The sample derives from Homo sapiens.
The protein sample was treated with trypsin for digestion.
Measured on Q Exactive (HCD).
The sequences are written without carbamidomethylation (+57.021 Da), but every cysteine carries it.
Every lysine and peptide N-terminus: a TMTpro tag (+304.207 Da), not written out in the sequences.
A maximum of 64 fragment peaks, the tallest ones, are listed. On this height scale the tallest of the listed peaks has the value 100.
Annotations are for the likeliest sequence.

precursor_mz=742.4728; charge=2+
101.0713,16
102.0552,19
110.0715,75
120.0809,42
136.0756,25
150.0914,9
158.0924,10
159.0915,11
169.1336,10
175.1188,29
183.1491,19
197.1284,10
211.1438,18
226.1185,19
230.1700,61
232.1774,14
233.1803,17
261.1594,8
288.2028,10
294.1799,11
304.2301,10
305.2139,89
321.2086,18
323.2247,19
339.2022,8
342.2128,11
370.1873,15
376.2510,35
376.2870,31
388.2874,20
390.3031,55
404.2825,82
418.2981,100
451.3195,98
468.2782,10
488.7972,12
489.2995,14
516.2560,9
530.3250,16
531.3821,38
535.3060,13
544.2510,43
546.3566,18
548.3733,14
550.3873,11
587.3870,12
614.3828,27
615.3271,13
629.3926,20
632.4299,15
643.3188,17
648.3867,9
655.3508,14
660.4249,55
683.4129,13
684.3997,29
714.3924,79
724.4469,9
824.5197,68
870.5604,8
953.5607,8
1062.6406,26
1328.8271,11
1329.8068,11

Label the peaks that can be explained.
y1: 451.3195
y2: 614.3828
y4: 824.5197
y5: 953.5607
b1: 418.2981
b2: 531.3821
b3: 660.4249
b5: 870.5604
y5-H2O++: 468.2782
a1: 390.3031
a3: 632.4299
immonium E: 102.0552
immonium Y: 136.0756
whole tag: 305.2139

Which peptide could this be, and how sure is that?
{"ILEPLYK": 0.95}

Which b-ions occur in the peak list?
b1, b2, b3 and b5.

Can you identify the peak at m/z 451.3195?
What appears at m/z 451.3195 is y1, namely the last residue (K), charge 1+.

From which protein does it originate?
116 kDa U5 small nuclear ribonucleoprotein component (EFTUD2, Q15029), residues 373 to 379.